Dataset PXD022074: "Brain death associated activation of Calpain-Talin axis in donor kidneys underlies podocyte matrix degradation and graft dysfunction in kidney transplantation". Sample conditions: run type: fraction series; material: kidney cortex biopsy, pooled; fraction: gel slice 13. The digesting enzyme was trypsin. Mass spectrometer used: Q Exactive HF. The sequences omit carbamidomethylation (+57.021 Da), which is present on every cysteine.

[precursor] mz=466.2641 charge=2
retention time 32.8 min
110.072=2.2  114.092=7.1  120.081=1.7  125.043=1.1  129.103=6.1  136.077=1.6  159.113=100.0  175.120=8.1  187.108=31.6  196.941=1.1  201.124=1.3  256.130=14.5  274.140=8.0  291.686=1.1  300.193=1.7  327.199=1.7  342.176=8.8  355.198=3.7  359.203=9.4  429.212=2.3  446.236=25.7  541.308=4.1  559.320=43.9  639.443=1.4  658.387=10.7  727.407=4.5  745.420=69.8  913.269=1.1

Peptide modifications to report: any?
No, there is none to report.

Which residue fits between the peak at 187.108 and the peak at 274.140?
The gap equals 87.032 and corresponds to serine (S), which has a residue mass of 87.032.

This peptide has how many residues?
A total of 9 residues.

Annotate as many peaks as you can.
175.120: y1+; 359.203: y3+; 446.236: y4+; 559.320: y5+; 658.387: y6+; 745.420: y7+; 187.108: b2+; 274.140: b3+; 342.176: y3-NH3+; 429.212: y4-NH3+; 541.308: y5-H2O+; 727.407: y7-H2O+; 256.130: b3-H2O+; 355.198: b4-H2O+; 159.113: a2+; 201.124: int. LS; 300.193: int. SVL

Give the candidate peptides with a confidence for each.
1. SVSVLSPSR | 99%